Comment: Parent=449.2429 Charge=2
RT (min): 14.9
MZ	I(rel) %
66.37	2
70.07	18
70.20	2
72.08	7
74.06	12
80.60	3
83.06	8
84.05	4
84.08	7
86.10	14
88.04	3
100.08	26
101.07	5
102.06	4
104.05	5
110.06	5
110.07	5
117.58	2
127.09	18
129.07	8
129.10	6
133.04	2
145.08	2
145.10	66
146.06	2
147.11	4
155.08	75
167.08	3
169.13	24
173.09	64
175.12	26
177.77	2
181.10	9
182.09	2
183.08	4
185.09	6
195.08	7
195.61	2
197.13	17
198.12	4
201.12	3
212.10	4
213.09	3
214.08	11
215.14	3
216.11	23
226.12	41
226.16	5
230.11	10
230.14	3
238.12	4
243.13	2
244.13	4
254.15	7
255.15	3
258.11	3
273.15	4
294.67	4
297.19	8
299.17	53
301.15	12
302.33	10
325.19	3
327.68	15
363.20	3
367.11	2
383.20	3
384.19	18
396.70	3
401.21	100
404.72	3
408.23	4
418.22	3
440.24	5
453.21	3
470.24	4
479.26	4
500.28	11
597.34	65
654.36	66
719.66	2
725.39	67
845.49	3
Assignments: 401.21 = y3 | 155.08 = b2-18 | 725.39 = y7 | 145.10 = a2 | 654.36 = y6 | 597.34 = y5 | 173.09 = b2 | 299.17 = y5^2+ | 226.12 = b3-18 | 175.12 = y1 | 169.13 = int. PV-28 | 70.07 = Imm-P | 384.19 = y3-17 | 197.13 = int. PV | 327.68 = y6^2+ | 74.06 = Imm-T | 301.15 = b4 | 500.28 = y4 | 230.11 = int. TAG | 129.07 = int. AG | 254.15 = int. GPV | 72.08 = Imm-V | 440.24 = precursor-18^2+ | 101.07 = int. AG-28 | 244.13 = b3 | 479.26 = b6-18 | 102.06 = Imm-E | 84.05 = Imm-E-18 | 212.10 = int. TAG-18 | 273.15 = a4 | 325.19 = int. AGPV | 363.20 = y7^2+ | 404.72 = y8-18^2+ | 383.20 = y3-18
ID: ATAGPVPER
P(correct): 0.99
Molecular formula: C38H64N12O13 | Calculated monoisotopic mass: 896.4716 Da | Error: -0.4 ppm | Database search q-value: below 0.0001 | Species: Giardia duodenalis | Neutral mass: 896.471 Da

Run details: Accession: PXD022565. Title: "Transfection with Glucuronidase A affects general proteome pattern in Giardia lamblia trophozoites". The sample under study is from Giardia duodenalis assemblage B. Sample details: strain: WBC6; material: trophozoites; genotype: wild type (untransfected); medium: modified TYI-S-33. Protease used: trypsin. Run on Q Exactive HF, fragmented with HCD.